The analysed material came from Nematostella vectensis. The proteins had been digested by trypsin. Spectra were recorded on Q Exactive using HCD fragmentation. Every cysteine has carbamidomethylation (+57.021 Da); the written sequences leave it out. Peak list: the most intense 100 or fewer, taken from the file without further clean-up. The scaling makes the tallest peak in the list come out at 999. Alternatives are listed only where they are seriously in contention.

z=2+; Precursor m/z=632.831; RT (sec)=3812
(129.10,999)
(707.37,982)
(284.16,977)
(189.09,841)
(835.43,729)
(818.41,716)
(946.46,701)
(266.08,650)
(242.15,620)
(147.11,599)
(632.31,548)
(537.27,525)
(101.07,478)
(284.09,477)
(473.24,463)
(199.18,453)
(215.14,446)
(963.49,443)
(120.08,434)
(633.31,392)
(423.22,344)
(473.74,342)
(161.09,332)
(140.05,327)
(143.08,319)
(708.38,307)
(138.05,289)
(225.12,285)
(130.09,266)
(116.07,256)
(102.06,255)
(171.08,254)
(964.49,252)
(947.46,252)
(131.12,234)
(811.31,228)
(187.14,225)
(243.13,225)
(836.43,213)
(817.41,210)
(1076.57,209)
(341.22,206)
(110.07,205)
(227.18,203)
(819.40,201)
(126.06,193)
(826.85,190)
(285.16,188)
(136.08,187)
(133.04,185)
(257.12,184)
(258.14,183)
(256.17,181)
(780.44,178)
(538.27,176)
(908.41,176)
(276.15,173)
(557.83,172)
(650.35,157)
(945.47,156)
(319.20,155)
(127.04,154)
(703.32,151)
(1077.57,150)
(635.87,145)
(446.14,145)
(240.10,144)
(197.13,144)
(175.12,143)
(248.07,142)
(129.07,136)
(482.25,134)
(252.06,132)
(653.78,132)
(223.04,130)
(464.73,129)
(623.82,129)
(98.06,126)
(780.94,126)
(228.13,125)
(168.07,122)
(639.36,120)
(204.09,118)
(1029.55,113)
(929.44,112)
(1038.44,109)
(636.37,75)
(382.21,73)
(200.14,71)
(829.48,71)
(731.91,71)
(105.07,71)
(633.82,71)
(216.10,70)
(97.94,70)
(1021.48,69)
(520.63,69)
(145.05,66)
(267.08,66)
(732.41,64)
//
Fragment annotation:
147.11: y1
276.15: y2
423.22: y3
537.27: y4
650.35: y5
707.37: y6
835.43: y7
963.49: y8
482.25: y8 2+
1076.57: y9
189.09: b2
129.10: y1-H2O
130.09: y1-NH3
258.14: y2-H2O
817.41: y7-H2O
818.41: y7-NH3
945.47: y8-H2O
946.46: y8-NH3
473.24: y8-H2O 2+
171.08: b2-H2O
284.16: b3-H2O
161.09: a2
623.82: parent-H2O 2+
187.14: TI-CO internal
197.13: TI-H2O internal
200.14: IN-CO internal
215.14: TI internal
228.13: IN internal
242.15: IQ internal
257.12: QQ internal
101.07: imm(Q)
102.06: imm(E)
120.08: imm(F)
473.74: y8-H2O 2+ isotope
538.27: y4 isotope
708.38: y6 isotope
836.43: y7 isotope
947.46: y8-NH3 isotope
964.49: y8 isotope
1077.57: y9 isotope
First choice: STIQQGINFEK
Certainty: 99%
Also possible: -
Modified residues: none; Elemental formula: C55H89N15O19; Intensity explained: 58%; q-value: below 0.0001; Protein: RNA helicase (NEMVEDRAFT_v1g782, A7T8H9); Organism: Nematostella vectensis; Precursor neutral mass: 1263.647 Da; Residues whose order the peaks leave open: S1-T2